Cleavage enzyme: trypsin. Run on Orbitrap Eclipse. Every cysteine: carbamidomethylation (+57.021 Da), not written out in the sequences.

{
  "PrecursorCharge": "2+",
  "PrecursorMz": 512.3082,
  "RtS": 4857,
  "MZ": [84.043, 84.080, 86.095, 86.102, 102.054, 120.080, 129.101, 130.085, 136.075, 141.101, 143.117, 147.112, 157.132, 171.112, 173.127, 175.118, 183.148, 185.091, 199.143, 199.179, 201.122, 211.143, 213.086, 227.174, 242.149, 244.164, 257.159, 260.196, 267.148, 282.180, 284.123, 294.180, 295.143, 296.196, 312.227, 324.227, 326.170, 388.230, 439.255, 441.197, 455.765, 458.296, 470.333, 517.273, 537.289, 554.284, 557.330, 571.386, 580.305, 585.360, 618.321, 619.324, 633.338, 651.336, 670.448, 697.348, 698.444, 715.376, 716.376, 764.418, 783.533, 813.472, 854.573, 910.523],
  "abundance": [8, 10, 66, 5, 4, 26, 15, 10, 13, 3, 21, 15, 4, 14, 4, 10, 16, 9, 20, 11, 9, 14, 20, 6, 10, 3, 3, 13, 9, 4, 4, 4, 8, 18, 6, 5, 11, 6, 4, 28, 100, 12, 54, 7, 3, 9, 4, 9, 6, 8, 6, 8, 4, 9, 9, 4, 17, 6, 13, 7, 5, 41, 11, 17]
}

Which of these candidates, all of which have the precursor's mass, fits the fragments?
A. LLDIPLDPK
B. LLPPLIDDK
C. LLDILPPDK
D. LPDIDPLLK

D fits best. b and y ions with a match: 5 for A, 5 for B, 4 for C and 14 for D.

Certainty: almost certain, 99%
Assigned peaks:
  84.080 Imm-K-17
  86.095 Imm-L/I
  129.101 y(1)-18
  130.085 y(1)-17
  147.112 y(1)
  183.148 a(2)
  185.091 int. PD-28
  199.179 int. LL-28
  211.143 b(2)
  213.086 int. PD
  227.174 int. LL
  260.196 y(2)
  324.227 int. PLL
  326.170 b(3)
  439.255 b(4)
  441.197 int. PDID
  455.765 y(8)^2
  470.333 y(4)
  554.284 b(5)
  585.360 y(5)
  651.336 b(6)
  698.444 y(6)
  764.418 b(7)
  813.472 y(7)
  910.523 y(8)
Another precursor seems to contribute: AVALVLPTLK, charge 2, m/z 512.84; its peaks: b(2) 171.112, b(3) 242.149, y(4) 458.296, y(6) 670.448, y(7) 783.533, y(8) 854.573